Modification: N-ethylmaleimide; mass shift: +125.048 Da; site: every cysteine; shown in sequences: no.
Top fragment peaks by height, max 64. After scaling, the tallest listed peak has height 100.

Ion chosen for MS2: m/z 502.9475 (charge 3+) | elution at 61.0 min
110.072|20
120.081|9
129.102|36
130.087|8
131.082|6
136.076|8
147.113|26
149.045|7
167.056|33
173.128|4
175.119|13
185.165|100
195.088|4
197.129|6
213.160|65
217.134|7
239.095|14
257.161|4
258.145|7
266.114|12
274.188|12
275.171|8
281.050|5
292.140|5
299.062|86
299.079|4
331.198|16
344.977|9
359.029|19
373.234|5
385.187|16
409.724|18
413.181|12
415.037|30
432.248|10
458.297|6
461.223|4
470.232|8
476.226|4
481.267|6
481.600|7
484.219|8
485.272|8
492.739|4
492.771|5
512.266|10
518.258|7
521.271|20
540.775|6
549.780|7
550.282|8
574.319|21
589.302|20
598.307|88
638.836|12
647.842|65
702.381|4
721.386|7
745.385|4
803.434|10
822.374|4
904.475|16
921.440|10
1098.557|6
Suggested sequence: VIVPGHTTEAQVQK - 99%
Modified residues: none
Formula: C66H111N19O21
Precursor error: +0.3 ppm
Explained intensity: 55%
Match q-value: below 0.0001
Precursor neutral mass: 1505.821 Da
Order not shown by the fragments: V1-I2, E9-V12
Ions assigned:
110.072|20 <imm. H>
120.081|9 <?>
129.102|36 <y(1)-H2O>
130.087|8 <y(1)-NH3>
131.082|6 <?>
136.076|8 <?>
147.113|26 <y(1)>
149.045|7 <?>
167.056|33 <?>
173.128|4 <?>
175.119|13 <?>
185.165|100 <a(2)>
195.088|4 <internal GH>
197.129|6 <internal VP>
213.160|65 <b(2)>
217.134|7 <?>
239.095|14 <?>
257.161|4 <y(2)-H2O>
258.145|7 <y(2)-NH3>
266.114|12 <?>
274.188|12 <?>
275.171|8 <y(2)>
281.050|5 <?>
292.140|5 <internal PGH>
299.062|86 <?>
299.079|4 <?>
331.198|16 <?>
344.977|9 <?>
359.029|19 <?>
373.234|5 <?>
385.187|16 <?>
409.724|18 <?>
413.181|12 <?>
415.037|30 <?>
432.248|10 <?>
458.297|6 <?>
461.223|4 <?>
470.232|8 <?>
476.226|4 <?>
481.267|6 <?>
481.600|7 <?>
484.219|8 <?>
485.272|8 <y(4)-NH3>
492.739|4 <?>
492.771|5 <?>
512.266|10 <y(9)-H2O(2+)>
518.258|7 <?>
521.271|20 <y(9)(2+)>
540.775|6 <y(10)-H2O(2+)>
549.780|7 <y(10)(2+)>
550.282|8 <y(10)(2+) M+1>
574.319|21 <?>
589.302|20 <y(11)-H2O(2+)>
598.307|88 <y(11)(2+)>
638.836|12 <y(12)-H2O(2+)>
647.842|65 <y(12)(2+)>
702.381|4 <y(6)>
721.386|7 <?>
745.385|4 <?>
803.434|10 <y(7)>
822.374|4 <?>
904.475|16 <y(8)>
921.440|10 <?>
1098.557|6 <y(10)>
Probably mixed in: EGPFAATPSK, 2+, precursor 502.76. Ions: y(3) 331.20, y(4) 432.25, y(6) 574.32, y(7) 721.39

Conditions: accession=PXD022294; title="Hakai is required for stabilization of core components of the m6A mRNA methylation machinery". Origin (species): Drosophila melanogaster. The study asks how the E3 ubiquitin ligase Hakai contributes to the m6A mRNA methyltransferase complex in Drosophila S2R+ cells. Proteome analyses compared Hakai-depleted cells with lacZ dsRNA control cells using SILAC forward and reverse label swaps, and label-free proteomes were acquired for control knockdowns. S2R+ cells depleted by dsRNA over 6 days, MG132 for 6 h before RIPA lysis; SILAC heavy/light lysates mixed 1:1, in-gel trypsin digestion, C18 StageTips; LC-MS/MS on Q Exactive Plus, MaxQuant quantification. Experimental condition: strain: S2R+; material: cells; genotype: control knockdown (lacZ dsRNA). Protease used: trypsin. The fragmentation method was HCD, and the measurements were made on Q Exactive Plus.